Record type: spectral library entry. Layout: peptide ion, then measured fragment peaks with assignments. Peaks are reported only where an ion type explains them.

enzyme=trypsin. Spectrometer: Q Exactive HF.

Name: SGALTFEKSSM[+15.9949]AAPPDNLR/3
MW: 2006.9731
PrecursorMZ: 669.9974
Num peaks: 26
120.081 13 immonium F
145.061 25 b2
175.120 8 y1
187.145 9 LT-CO internal
197.128 3 LT-H2O internal
215.139 7 LT internal
216.098 43 b3
221.128 7 TF-CO internal
240.135 11 AAP internal
249.123 6 TF internal
258.146 4 EK internal
301.188 5 a4
327.129 6 PDN internal
329.182 5 b4
356.193 9 y6++
402.246 23 y3
412.221 6 b5-H2O
430.229 4 b5
517.275 8 y4
537.268 3 PPDNL internal
614.327 24 y5
694.357 9 y6-NH3
711.379 100 y6
782.414 13 y7
853.453 8 y8
1110.551 6 y11-CH4SO
Confidence in the match: near certain

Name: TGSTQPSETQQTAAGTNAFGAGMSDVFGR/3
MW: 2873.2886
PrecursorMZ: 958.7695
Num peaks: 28
120.081 33 immonium F
158.092 11 y1-NH3
159.077 21 b2
175.118 19 y1
212.102 17 TQ-H2O internal
228.098 13 b3-H2O
230.113 27 TQ internal
232.140 18 y2
246.108 18 b3
301.151 11 QTA internal
329.145 30 b4-H2O
347.155 10 b4
362.181 11 y3-NH3
379.209 25 y3
457.204 34 b5-H2O
475.214 40 b5
478.276 52 y4
543.241 16 PSETQ internal
593.299 13 y5
671.294 14 PSETQQ internal
680.336 33 y6
811.370 16 y7
868.396 67 y8
939.434 32 y9
996.454 100 y10
1143.522 53 y11
1214.562 17 y12
1328.585 15 y13
Confidence in the match: near certain

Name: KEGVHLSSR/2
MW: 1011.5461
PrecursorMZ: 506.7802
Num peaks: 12
158.093 23 y1-NH3
175.119 89 y1
199.109 14 b4-NH3++
240.133 37 b2-H2O
258.146 16 b2
294.155 22 GVH internal
300.166 31 y5++
349.183 46 y3
462.267 70 y4
599.326 91 y5
755.415 100 y7
884.453 86 y8
Confidence in the match: near certain